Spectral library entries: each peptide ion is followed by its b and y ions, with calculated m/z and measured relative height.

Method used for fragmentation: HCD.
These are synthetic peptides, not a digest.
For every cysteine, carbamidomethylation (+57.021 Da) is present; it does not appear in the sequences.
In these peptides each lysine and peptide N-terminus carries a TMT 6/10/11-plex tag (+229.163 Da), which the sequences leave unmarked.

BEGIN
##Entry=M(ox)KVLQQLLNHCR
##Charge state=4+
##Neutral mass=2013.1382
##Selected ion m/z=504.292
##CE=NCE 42
Mass;Abund;ion
175.119;0.500;y1
236.608;0.170;y3(2+)
293.629;0.070;y4(2+)
335.150;0.360;y2
367.735;0.490;b2(2+)
417.270;0.740;b3(2+)
472.209;0.380;y3
473.812;0.910;b4(2+)
537.841;0.820;b5(2+)
586.251;1.000;y4
601.870;0.460;b6(2+)
658.412;0.030;b7(2+)
699.336;0.610;y5
812.420;0.160;y6
940.478;0.040;y7
1068.537;0.020;y8
END

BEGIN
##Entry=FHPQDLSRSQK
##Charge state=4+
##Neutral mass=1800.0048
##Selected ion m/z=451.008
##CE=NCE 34
Mass;Abund;ion
257.652;0.070;b2(2+)
370.208;0.050;b4(2+)
374.237;0.010;y4(2+)
376.276;0.070;y1
377.239;0.500;b1
404.223;0.010;b8(3+)
417.753;0.090;y5(2+)
427.722;0.070;b5(2+)
429.912;1.000;y9(3+)
474.295;0.310;y6(2+)
475.598;0.010;y10(3+)
484.264;0.010;b6(2+)
504.334;0.020;y2
514.298;0.770;b2
531.809;0.860;y7(2+)
591.366;0.040;y3
595.838;0.720;y8(2+)
644.365;0.230;y9(2+)
END

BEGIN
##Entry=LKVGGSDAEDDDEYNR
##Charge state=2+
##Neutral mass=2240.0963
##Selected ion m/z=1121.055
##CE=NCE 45
Mass;Abund;ion
175.119;0.700;y1
289.162;0.140;y2
343.254;0.390;b1
452.225;0.450;y3
581.268;1.000;y4
593.863;0.050;b8(2+)
658.385;0.060;b9(2+)
696.295;0.560;y5
700.512;0.410;b2
715.898;0.050;b10(2+)
773.412;0.130;b11(2+)
799.581;0.080;b3
811.322;0.380;y6
830.925;0.100;b12(2+)
856.602;0.050;b4
913.624;0.030;b5
926.349;0.110;y7
1000.656;0.030;b6
1055.391;0.020;y8
1115.682;0.140;b7
1126.428;0.280;y9
1186.720;0.010;b8
1241.455;0.020;y10
1430.789;0.020;b10
1442.530;0.030;y13
END

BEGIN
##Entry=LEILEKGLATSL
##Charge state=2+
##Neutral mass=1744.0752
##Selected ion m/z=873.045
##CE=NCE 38
Mass;Abund;ion
219.134;0.070;y2
320.182;0.030;y3
343.254;0.470;b1
391.219;0.010;y4
472.297;0.890;b2
585.381;0.490;b3
592.886;0.440;b6(2+)
621.397;0.550;b7(2+)
677.939;0.910;b8(2+)
698.465;0.340;b4
713.458;1.000;b9(2+)
763.982;0.530;b10(2+)
807.498;0.240;b11(2+)
827.508;0.350;b5
918.582;0.240;y7
1047.625;0.170;y8
1160.709;0.190;y9
1184.766;0.030;b6
1241.787;0.030;b7
1273.793;0.110;y10
1354.871;0.030;b8
1402.835;0.130;y11
END

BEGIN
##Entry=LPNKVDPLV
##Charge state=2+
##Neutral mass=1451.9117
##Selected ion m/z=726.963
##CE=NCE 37
Mass;Abund;ion
231.170;0.030;y2
328.223;0.030;y3
343.254;0.290;b1
456.308;0.060;b4(2+)
505.842;0.050;b5(2+)
554.350;0.010;b3
563.355;1.000;b6(2+)
611.882;0.030;b7(2+)
668.424;0.060;b8(2+)
1110.672;0.060;y8
1125.703;0.020;b6
END

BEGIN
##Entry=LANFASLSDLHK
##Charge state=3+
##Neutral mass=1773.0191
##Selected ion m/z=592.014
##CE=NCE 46
Mass;Abund;ion
257.171;0.390;y2(2+)
313.713;0.030;y3(2+)
343.254;0.280;b1
376.276;0.780;y1
414.291;0.310;b2
513.335;0.400;y2
528.334;1.000;b3
626.419;0.110;y3
675.403;0.510;b4
741.446;0.040;y4
746.440;0.270;b5
828.478;0.060;y5
833.472;0.180;b6
946.556;0.010;b7
1028.594;0.020;y7
1033.588;0.010;b8
1148.615;0.050;b9
END

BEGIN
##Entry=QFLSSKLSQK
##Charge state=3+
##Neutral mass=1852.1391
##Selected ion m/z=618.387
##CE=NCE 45
Mass;Abund;ion
120.081;0.120;immonium F
358.229;1.000;b1
376.276;0.520;y1
504.334;0.220;y2
505.297;0.560;b2
531.358;0.030;y5(2+)
574.874;0.050;y6(2+)
575.355;0.120;b6(2+)
591.366;0.540;y3
618.381;0.590;b3
631.897;0.050;b7(2+)
674.932;0.080;y8(2+)
704.450;0.310;y4
705.413;0.250;b4
739.443;0.030;b9(2+)
748.466;0.160;y9(2+)
792.445;0.190;b5
1148.740;0.040;y6
1149.703;0.030;b6
1235.772;0.050;y7
1348.856;0.020;y8
1349.819;0.010;b8
1495.925;0.020;y9
END

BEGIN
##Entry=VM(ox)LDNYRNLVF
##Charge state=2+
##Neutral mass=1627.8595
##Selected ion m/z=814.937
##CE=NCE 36
Mass;Abund;ion
166.086;0.080;y1
265.155;0.070;y2
329.239;0.540;b1
476.274;0.090;b2
569.300;0.070;b7(2+)
577.304;0.030;y9(2+)
589.358;0.070;b3
626.321;0.060;b8(2+)
648.383;0.080;y5
682.863;0.090;b9(2+)
704.385;0.150;b4
732.398;0.130;b10(2+)
811.446;0.100;y6
818.428;0.170;b5
925.489;1.000;y7
981.491;0.070;b6
1040.516;0.150;y8
1153.600;0.230;y9
END

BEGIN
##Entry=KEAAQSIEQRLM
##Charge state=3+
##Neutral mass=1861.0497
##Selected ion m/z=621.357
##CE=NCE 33
Mass;Abund;ion
150.058;0.130;y1
263.142;0.110;y2
294.218;0.170;b1(2+)
358.739;0.630;b2(2+)
394.258;0.530;b3(2+)
419.243;0.080;y3
429.776;0.480;b4(2+)
493.805;0.680;b5(2+)
537.321;0.900;b6(2+)
547.302;0.820;y4
587.428;0.050;b1
593.863;0.530;b7(2+)
658.385;1.000;b8(2+)
676.345;0.210;y5
722.414;0.200;b9(2+)
789.429;0.150;y6
858.545;0.070;b4
876.461;0.280;y7
1004.519;0.140;y8
1075.556;0.150;y9
1146.594;0.100;y10
1186.720;0.030;b7
1275.636;0.040;y11
END

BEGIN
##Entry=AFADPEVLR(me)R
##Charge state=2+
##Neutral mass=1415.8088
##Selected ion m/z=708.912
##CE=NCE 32
Mass;Abund;ion
175.119;0.200;y1
301.207;0.070;b1
392.245;0.080;y6(2+)
448.276;0.040;b2
519.313;0.030;b3
557.388;0.020;y4
621.856;0.080;b9(2+)
634.340;1.000;b4
783.484;0.520;y6
860.435;0.040;b6
959.504;0.030;b7
1072.588;0.020;b8
1116.616;0.010;y9
1242.704;0.050;b9
END

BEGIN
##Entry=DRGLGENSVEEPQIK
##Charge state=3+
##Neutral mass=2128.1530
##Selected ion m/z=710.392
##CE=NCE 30
Mass;Abund;ion
279.664;0.020;b3(2+)
309.213;0.030;y3(2+)
345.197;0.080;b1
357.739;0.410;y4(2+)
376.276;0.500;y1
429.238;0.140;b6(2+)
486.259;0.110;b7(2+)
489.360;0.370;y2
501.298;0.020;b2
529.775;0.400;b8(2+)
579.309;0.300;b9(2+)
617.418;0.190;y3
643.831;0.770;b10(2+)
708.352;1.000;b11(2+)
714.471;0.930;y4
756.878;0.080;b12(2+)
820.908;0.160;b13(2+)
843.514;0.150;y5
877.450;0.040;b14(2+)
892.989;0.040;y14(2+)
971.511;0.050;b7
972.556;0.190;y6
1058.543;0.070;b8
1071.625;0.030;y7
1157.611;0.060;b9
1286.654;0.080;b10
1415.696;0.140;b11
END